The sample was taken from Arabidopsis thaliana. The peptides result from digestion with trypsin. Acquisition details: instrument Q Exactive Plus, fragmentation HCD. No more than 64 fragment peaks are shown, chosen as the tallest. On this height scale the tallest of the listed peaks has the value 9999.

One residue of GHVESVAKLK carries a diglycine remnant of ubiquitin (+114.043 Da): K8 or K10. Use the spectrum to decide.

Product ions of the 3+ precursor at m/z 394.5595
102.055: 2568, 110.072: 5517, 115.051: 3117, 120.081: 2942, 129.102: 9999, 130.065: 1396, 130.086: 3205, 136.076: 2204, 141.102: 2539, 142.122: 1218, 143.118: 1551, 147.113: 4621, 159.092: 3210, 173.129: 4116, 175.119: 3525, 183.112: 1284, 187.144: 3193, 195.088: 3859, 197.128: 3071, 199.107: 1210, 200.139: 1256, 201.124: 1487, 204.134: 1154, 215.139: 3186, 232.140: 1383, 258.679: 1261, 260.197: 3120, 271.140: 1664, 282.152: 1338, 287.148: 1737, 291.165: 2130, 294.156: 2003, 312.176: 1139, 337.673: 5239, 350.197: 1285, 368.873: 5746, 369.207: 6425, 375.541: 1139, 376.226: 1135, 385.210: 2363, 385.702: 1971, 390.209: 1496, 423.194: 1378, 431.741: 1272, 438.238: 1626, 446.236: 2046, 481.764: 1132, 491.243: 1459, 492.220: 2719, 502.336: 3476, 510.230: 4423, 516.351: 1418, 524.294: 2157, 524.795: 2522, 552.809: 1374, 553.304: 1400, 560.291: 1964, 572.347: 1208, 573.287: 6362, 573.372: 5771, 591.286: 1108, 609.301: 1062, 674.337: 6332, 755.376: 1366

A modification at K8 accounts for y1 at 147.113 and y2 at 260.197, whereas one at K10 does not. Answer: K8 (GHVESVAK(gg)LK).

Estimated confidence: 99%
Ions assigned: immonium E 102.055, immonium H 110.072, y1-H2O 129.102, y1-NH3 130.086, y1 147.113, b2 195.088, y2 260.197, b3 294.156, b4 423.194, b5-H2O 492.220, y3 502.336, b5 510.230, y4 573.372, b6-H2O 591.286, b6 609.301